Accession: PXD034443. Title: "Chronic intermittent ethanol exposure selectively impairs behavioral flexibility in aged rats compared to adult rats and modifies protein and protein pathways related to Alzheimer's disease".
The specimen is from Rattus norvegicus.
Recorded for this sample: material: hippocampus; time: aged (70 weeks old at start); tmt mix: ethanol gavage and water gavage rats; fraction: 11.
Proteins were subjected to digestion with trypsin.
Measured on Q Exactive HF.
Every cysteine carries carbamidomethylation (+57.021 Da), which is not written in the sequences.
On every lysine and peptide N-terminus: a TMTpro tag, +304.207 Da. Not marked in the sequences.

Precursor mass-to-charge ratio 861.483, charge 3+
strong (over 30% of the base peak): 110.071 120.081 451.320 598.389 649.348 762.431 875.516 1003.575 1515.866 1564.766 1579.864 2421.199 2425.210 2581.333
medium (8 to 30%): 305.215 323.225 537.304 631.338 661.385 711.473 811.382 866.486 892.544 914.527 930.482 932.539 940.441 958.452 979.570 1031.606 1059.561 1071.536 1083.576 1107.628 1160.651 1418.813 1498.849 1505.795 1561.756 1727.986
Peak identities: 305.215 is cleaved tag, 537.304 is int. PPTLQ, 631.338 is b(3)-18, 649.348 is b(3), 762.431 is b(4), 866.486 is y(9)-64, 875.516 is b(5), 930.482 is y(9), 979.570 is y(10)-64, 1003.575 is b(6), 1107.628 is y(11)-64, 1418.813 is y(14)-64, 1515.866 is y(15)-64, 1579.864 is y(15)
Peptide matches:
  EQSLLQPPTLQLLNGM[+15.9949]GPLGR, probability 90%
Modified residues: oxidation on M16
Matched intensity: 43%
Backbone bonds with an ion: 5 of 20
Precursor neutral mass: 2581.427 Da